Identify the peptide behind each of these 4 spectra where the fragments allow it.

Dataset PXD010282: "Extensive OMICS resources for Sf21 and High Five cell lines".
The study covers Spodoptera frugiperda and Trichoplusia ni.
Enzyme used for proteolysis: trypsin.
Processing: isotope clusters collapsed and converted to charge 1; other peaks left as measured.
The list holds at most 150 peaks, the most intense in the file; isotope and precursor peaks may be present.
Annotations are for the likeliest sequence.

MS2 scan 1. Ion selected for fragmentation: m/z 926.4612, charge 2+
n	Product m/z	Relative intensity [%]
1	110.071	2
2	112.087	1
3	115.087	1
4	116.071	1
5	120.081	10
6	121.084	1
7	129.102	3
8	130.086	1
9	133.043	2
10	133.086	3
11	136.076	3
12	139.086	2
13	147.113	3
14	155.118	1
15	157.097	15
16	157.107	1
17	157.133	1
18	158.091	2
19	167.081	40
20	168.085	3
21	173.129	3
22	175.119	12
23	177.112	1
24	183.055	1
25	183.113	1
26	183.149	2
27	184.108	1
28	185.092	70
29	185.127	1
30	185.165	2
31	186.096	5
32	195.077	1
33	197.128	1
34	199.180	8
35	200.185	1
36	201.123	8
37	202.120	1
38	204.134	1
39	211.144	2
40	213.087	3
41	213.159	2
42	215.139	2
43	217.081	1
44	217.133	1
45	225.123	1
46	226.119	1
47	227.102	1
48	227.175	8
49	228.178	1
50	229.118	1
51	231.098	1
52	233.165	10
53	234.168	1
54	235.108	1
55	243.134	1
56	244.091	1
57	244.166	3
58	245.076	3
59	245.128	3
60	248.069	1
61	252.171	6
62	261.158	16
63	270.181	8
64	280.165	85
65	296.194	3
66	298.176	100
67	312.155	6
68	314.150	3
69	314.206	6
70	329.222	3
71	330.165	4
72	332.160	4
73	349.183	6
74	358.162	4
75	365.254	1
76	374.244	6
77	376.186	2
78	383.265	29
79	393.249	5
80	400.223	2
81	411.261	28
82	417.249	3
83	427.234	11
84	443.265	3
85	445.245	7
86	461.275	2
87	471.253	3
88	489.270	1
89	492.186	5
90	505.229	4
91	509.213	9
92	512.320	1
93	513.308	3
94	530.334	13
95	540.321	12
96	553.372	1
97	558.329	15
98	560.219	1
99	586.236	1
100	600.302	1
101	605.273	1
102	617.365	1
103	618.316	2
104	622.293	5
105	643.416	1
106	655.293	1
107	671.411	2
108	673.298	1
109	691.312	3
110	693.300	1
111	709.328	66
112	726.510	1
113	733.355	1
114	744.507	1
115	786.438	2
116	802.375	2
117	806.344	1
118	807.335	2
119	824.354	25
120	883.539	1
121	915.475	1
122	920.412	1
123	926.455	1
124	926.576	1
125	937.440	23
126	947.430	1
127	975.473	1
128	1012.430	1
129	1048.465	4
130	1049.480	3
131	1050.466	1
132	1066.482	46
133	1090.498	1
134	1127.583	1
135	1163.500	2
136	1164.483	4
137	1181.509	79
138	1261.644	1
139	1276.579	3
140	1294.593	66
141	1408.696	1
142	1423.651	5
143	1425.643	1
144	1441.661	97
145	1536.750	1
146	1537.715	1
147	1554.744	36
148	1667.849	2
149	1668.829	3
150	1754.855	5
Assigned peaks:
- 175.12: y1+ +R
- 349.18: y3+ +SS
- 509.21: y4+ +C[Carbamidomethyl]
- 622.29: y5+ +L
- 709.33: y6+ +S
- 824.35: y7+ +D
- 937.44: y8+ +I
- 1066.48: y9+ +E
- 1181.51: y10+ +D
- 1294.59: y11+ +I
- 1441.66: y12+ +F
- 1554.74: y13+ +I
- 1754.86: y15+ +SI
- 185.09: b2+ +PS
- 298.18: b3+ +I
- 411.26: b4+ +I
- 558.33: b5+ +F
- 671.41: b6+ +I
- 786.44: b7+ +D
- 915.48: b8+ +E
- 157.11: y1-H2O+
- 158.09: y1-NH3+
- 245.13: y2-NH3+
- 332.16: y3-NH3+
- 492.19: y4-NH3+
- 605.27: y5-NH3+
- 691.31: y6-H2O+
- 806.34: y7-H2O+
- 807.34: y7-NH3+
- 920.41: y8-NH3+
- 1048.47: y9-H2O+
- 1163.50: y10-H2O+
- 1164.48: y10-NH3+
- 1276.58: y11-H2O+
- 1423.65: y12-H2O+
- 1537.72: y13-NH3+
- 167.08: b2-H2O+
- 280.17: b3-H2O+
- 393.25: b4-H2O+
- 540.32: b5-H2O+
- 157.10: a2+
- 270.18: a3+
- 383.27: a4+
- 530.33: a5+
- 643.42: a6+
- 926.46: prec++
- 173.13: int SI-CO
- 183.11: int SI-H2O
- 199.18: int II-CO
- 201.12: int SI
- 215.14: int EI-CO
- 217.08: int DE-CO
- 225.12: int EI-H2O
- 227.18: int II
- 229.12: int ID
- 233.17: int IF-CO
- 243.13: int EI
- 245.08: int DE
- 248.07: int C[Carbamidomethyl]S
- 261.16: int IF
- 296.19: int SII-H2O
- 314.21: int SII
- 358.16: int IDE
- 374.24: int IIF
- 376.19: int FID
- 461.28: int SIIF
- 489.27: int IFID
- 505.23: int FIDE
- 112.09: imm R-NH3
- 120.08: imm F
- 133.04: imm C(cam)
- 121.08: imm F 13C
- 168.09: b2-H2O+ 13C
- 186.10: b2+ 13C
- 200.19: int II-CO 13C
- 228.18: int II 13C
- 234.17: int IF-CO 13C
Sequences that fit: {"PSIIFIDEIDSLC[Carbamidomethyl]SSR": "99%"}
PTMs: carbamidomethylation on C13
Species: Spodoptera frugiperda

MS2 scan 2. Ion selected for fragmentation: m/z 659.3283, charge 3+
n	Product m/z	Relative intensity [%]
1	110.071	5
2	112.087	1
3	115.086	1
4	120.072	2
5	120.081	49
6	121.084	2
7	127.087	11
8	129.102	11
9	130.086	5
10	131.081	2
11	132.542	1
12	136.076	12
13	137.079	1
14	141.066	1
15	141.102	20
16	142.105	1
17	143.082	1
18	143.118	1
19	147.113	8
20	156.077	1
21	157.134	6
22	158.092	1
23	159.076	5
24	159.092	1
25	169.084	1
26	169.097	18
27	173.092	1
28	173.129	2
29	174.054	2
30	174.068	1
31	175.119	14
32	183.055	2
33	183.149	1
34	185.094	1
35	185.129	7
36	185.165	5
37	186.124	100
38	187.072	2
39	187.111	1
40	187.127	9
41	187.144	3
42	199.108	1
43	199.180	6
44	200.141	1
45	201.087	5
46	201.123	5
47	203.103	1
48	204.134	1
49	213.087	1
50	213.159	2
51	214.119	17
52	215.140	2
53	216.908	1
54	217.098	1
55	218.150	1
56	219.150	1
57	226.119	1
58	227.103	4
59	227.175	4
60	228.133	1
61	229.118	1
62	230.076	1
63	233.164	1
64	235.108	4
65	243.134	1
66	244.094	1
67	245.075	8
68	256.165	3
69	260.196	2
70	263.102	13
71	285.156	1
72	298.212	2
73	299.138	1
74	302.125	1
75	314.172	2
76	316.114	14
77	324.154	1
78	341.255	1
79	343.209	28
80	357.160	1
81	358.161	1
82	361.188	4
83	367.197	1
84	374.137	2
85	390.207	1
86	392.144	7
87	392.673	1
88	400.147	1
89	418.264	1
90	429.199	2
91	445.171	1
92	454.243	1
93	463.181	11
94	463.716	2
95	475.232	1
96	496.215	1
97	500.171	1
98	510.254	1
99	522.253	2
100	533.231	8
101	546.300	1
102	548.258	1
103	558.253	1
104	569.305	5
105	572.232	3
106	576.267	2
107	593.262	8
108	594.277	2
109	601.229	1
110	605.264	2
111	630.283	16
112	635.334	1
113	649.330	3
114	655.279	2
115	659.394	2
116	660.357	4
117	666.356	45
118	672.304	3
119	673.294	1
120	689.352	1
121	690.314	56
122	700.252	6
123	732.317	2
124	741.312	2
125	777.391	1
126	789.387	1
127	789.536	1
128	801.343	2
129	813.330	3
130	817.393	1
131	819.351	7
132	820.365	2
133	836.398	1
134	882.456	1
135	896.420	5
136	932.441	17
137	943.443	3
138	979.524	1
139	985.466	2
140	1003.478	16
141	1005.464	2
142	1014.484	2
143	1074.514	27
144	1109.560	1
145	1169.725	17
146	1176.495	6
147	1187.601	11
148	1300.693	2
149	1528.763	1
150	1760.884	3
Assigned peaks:
- 175.12: y1+ +R
- 343.21: y3+ +PA
- 593.26: y5+ +PE[Cation:Al]
- 690.31: y6+ +P
- 819.35: y7+ +E
- 932.44: y8+ +L
- 1003.48: y9+ +A
- 1074.51: y10+ +A
- 1187.60: y11+ +L
- 1300.69: y12+ +I
- 214.12: b2+ +NV
- 361.19: b3+ +F
- 158.09: y1-NH3+
- 672.30: y6-H2O+
- 673.29: y6-NH3+
- 801.34: y7-H2O+
- 985.47: y9-H2O+
- 186.12: a2+
- 115.09: int AA-CO
- 141.10: int PA-CO
- 143.08: int AA
- 157.13: int AI-CO
- 169.10: int PA
- 173.09: int EA-CO
- 185.13: int AI
- 199.11: int EP-CO
- 199.18: int IL-CO
- 201.09: int EA
- 215.14: int LE-CO
- 227.10: int EP
- 227.18: int IL
- 235.11: int FD-CO
- 243.13: int LE
- 245.08: int DE
- 256.17: int LAA
- 263.10: int FD
- 298.21: int AIL
- 314.17: int EAI
- 316.11: int DEA
- 324.15: int EPP
- 374.14: int FDE-H2O
- 392.14: int FDE
- 429.20: int DEAI
- 463.18: int FDEA
- 112.09: imm R-NH3
- 120.08: imm F
- 121.08: imm F 13C
- 142.11: int PA-CO 13C
- 187.13: a2+ 13C
Sequences that fit: {"NVFDEAILAALEPPEPAR with an aluminium ion in place of three protons (+23.958 Da) (unlocalised)": "90%"}

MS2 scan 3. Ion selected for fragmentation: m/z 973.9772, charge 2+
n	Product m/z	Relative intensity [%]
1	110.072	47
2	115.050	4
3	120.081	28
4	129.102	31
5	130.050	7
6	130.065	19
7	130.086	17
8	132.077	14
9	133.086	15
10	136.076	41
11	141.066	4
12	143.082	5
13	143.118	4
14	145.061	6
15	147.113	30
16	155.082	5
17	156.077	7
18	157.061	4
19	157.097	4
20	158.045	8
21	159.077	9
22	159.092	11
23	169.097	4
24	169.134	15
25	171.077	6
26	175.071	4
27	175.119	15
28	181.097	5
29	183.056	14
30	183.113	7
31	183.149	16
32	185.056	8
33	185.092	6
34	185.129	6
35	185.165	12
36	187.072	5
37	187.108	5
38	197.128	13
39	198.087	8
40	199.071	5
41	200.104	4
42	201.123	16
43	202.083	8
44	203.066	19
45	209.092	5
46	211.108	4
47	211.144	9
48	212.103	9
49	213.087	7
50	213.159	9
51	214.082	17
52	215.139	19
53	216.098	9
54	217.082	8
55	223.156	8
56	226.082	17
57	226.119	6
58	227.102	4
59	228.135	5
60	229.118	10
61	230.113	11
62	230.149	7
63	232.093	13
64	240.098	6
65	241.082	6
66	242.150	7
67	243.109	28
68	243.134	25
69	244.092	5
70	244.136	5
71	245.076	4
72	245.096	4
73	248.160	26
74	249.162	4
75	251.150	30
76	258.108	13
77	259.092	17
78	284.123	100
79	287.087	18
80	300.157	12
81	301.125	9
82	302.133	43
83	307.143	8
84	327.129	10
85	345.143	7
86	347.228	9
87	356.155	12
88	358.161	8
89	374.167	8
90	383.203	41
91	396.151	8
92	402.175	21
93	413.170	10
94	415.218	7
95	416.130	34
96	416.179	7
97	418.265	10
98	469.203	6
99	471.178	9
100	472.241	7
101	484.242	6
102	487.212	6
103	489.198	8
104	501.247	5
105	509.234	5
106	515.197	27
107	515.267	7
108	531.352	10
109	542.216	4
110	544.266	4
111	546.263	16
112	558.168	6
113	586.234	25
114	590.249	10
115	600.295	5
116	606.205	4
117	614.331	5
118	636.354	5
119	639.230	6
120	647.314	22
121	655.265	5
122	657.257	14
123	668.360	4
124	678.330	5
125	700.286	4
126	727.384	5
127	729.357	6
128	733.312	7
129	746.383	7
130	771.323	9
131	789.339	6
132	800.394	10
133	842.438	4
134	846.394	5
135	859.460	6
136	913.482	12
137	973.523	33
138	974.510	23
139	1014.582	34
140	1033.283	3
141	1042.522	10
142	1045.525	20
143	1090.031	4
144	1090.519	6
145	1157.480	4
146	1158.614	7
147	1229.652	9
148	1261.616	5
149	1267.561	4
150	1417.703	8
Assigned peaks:
- 383.20: y3+ +HLN
- 546.26: y4+ +Y
- 647.31: y5+ +T
- 746.38: y6+ +V
- 859.46: y7+ +I
- 1045.53: y9+ +AD
- 1158.61: y10+ +I
- 1229.65: y11+ +A
- 145.06: b2+ +SG
- 232.09: b3+ +S
- 374.17: b5+ +AA
- 489.20: b6+ +D
- 789.34: b9+ +TQA
- 115.05: y1-H2O+
- 228.14: y2-H2O+
- 229.12: y2-NH3+
- 729.36: y6-NH3+
- 842.44: y7-NH3+
- 214.08: b3-H2O+
- 356.16: b5-H2O+
- 700.29: b8-H2O+
- 771.32: b9-H2O+
- 198.09: int GSA-H2O
- 212.10: int SAA-H2O
- 216.10: int GSA
- 230.11: int SAA
- 258.11: int AAD
- 300.16: int IAD
- 327.13: int DTQ-H2O
- 345.14: int DTQ
- 402.18: int TYH
- 416.18: int ADTQ
- 501.25: int VTYH
- 110.07: imm H
- 136.08: imm Y
Sequences that fit: {"SGSAADTQAIADIVTYHLN": "99%"}
PTMs: none

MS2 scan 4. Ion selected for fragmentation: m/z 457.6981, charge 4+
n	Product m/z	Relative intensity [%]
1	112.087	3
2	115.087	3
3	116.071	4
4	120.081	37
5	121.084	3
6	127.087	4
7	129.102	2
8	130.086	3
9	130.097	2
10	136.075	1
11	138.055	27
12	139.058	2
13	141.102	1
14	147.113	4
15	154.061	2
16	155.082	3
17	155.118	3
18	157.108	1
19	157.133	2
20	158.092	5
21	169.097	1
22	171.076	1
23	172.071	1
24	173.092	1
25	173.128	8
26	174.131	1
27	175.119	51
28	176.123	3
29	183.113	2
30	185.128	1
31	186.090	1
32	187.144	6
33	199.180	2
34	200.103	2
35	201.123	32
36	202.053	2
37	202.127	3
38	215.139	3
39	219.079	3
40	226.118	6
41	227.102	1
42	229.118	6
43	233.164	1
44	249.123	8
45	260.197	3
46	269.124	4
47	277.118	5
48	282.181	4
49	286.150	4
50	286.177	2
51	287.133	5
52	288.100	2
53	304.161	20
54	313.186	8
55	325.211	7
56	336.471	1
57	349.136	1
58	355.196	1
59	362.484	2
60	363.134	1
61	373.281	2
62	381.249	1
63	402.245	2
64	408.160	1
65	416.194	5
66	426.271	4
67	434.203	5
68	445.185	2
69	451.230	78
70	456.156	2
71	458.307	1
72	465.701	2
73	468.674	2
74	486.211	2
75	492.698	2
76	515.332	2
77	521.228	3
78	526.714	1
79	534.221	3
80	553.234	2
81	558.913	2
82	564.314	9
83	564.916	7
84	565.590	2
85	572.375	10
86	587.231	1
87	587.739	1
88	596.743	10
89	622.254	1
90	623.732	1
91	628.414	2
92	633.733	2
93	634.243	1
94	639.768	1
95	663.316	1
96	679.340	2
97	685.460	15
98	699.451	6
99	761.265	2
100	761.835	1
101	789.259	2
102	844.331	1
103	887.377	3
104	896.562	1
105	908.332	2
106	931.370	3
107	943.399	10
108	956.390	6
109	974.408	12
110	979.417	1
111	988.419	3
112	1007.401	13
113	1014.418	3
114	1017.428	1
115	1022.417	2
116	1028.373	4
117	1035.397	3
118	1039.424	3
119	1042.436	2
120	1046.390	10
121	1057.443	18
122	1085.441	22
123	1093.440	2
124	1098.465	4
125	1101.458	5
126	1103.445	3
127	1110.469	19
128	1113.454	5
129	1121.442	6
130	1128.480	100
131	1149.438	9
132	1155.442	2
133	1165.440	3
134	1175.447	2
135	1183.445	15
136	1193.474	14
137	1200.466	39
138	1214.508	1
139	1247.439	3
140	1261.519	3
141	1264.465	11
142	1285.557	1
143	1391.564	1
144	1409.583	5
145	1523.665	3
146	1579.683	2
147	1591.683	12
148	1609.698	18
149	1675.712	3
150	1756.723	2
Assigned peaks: none
Sequences that fit: none found